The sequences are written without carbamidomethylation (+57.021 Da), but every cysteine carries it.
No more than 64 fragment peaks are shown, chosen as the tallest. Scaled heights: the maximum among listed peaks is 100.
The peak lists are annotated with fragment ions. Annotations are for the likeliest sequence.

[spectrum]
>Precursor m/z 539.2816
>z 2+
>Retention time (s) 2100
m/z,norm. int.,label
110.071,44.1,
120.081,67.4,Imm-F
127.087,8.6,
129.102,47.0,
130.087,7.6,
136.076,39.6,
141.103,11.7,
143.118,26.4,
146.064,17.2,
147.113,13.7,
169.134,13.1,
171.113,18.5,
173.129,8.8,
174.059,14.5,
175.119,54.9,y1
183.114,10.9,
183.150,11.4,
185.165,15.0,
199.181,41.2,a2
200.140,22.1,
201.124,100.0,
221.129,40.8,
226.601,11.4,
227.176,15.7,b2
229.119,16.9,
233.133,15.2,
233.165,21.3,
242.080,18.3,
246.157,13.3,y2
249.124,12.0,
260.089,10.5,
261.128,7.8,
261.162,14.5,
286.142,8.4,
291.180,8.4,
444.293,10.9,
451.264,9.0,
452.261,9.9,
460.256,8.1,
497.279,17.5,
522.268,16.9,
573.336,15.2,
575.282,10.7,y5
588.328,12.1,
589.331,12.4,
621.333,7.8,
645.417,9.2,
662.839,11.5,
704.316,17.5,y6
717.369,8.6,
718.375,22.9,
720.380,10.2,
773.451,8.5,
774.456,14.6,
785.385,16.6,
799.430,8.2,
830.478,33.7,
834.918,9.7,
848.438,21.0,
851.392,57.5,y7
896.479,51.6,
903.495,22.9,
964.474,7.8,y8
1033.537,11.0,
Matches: {"LLFEEAEAR": "99%"}
Modified residues: none | Elemental formula: C48H76N12O16 | Monoisotopic mass: 1076.5502 Da | Mass error: -1.5 ppm | Neutral mass: 1076.549 Da

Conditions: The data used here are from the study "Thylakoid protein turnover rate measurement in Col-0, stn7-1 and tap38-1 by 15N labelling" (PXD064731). Sample species: Arabidopsis thaliana. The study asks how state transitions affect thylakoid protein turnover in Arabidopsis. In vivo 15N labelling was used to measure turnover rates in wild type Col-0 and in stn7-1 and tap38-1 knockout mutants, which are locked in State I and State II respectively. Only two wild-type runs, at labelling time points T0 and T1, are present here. Recorded for this sample: strain: Col-0; genotype: wild type; treatment: 15N metabolic labelling. Protease: trypsin. Acquired on Orbitrap Exploris 240 with HCD.